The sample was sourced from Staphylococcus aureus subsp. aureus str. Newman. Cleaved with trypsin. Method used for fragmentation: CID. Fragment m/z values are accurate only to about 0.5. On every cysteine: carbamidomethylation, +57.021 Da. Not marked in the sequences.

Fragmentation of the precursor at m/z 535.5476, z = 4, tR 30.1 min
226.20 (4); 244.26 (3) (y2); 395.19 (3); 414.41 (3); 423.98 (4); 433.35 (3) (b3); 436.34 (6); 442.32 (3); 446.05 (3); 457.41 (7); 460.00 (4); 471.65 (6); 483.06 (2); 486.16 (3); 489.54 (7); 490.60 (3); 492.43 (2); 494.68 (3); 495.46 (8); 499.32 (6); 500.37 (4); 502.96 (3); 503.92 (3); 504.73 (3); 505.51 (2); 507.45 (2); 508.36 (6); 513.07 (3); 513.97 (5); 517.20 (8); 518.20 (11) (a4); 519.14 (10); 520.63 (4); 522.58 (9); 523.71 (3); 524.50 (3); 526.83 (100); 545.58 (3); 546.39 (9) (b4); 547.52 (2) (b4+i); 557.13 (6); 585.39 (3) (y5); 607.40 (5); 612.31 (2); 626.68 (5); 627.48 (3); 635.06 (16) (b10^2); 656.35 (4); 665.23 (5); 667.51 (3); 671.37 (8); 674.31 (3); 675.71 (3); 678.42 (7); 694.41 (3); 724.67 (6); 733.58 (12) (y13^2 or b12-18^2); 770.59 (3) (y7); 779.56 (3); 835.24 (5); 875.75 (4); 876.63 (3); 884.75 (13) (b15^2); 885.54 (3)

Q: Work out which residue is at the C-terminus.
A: Lysine (K)

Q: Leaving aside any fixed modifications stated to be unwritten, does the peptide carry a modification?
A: No reportable modification.

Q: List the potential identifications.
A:
- RIYIKDENVHTNANVKPK [high]

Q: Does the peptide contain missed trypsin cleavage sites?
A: Missed cleavage count: 2; located after R1 and K5.